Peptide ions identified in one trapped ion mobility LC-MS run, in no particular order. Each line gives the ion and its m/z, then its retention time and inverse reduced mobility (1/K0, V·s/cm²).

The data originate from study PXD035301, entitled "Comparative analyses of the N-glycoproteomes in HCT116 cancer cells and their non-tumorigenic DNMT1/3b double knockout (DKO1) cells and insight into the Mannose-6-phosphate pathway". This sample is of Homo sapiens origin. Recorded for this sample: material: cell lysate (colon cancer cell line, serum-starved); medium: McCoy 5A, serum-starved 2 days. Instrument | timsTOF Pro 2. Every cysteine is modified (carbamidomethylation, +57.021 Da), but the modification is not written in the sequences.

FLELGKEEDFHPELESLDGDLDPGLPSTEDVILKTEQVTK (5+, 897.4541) RT 48.5 min; 1/K0 = 1.039
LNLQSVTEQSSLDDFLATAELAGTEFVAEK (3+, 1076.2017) RT 52.1 min; 1/K0 = 1.245
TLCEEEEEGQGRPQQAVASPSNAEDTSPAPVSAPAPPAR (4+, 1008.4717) RT 25.4 min; 1/K0 = 1.110
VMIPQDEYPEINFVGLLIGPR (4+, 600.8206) RT 51.7 min; 1/K0 = 0.878
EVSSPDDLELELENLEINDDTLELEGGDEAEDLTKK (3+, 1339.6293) RT 49.6 min; 1/K0 = 1.198
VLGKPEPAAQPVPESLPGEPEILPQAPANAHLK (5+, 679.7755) RT 35.4 min; 1/K0 = 0.993
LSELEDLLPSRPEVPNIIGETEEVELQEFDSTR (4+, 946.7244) RT 50.4 min; 1/K0 = 0.987
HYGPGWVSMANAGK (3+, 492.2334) RT 21.9 min; 1/K0 = 0.822
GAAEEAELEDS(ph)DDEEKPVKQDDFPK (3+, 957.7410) RT 23.5 min; 1/K0 = 1.044
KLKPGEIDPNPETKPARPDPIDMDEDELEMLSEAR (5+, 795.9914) RT 36.6 min; 1/K0 = 0.976
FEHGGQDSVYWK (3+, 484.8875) RT 17.4 min; 1/K0 = 0.775
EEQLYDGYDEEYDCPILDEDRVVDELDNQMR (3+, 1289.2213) RT 47.9 min; 1/K0 = 1.163
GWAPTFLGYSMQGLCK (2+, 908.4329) RT 45.5 min; 1/K0 = 1.119
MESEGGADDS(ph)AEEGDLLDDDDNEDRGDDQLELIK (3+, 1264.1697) RT 39.7 min; 1/K0 = 1.104
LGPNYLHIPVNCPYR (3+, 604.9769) RT 32.3 min; 1/K0 = 0.776
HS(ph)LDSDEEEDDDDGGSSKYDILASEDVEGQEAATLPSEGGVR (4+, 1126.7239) RT 37.2 min; 1/K0 = 0.995
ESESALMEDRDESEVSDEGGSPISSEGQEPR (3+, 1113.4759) RT 25.7 min; 1/K0 = 1.041
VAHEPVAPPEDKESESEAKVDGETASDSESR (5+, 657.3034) RT 15.6 min; 1/K0 = 0.888
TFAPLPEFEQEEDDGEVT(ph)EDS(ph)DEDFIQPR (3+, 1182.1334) RT 50.6 min; 1/K0 = 1.092
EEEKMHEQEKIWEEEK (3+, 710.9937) RT 18.5 min; 1/K0 = 0.946
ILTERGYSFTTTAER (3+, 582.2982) RT 22.4 min; 1/K0 = 0.801
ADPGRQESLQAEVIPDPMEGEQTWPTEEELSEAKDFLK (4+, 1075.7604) RT 48.0 min; 1/K0 = 1.111
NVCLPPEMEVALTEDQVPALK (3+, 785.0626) RT 47.4 min; 1/K0 = 1.028
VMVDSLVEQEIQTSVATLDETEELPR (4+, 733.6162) RT 51.3 min; 1/K0 = 0.972
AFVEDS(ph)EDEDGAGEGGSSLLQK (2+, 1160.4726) RT 31.9 min; 1/K0 = 1.214
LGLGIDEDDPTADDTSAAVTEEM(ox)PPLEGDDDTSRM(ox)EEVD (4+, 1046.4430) RT 40.4 min; 1/K0 = 1.130
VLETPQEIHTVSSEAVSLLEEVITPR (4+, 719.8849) RT 51.6 min; 1/K0 = 0.893
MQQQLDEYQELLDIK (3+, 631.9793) RT 41.4 min; 1/K0 = 0.875
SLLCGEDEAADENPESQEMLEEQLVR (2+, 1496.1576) RT 40.0 min; 1/K0 = 1.384
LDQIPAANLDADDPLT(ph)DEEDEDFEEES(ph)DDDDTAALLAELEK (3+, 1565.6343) RT 52.7 min; 1/K0 = 1.245
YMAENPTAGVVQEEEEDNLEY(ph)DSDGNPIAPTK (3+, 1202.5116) RT 39.8 min; 1/K0 = 1.111
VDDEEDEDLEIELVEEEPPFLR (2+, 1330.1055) RT 50.3 min; 1/K0 = 1.305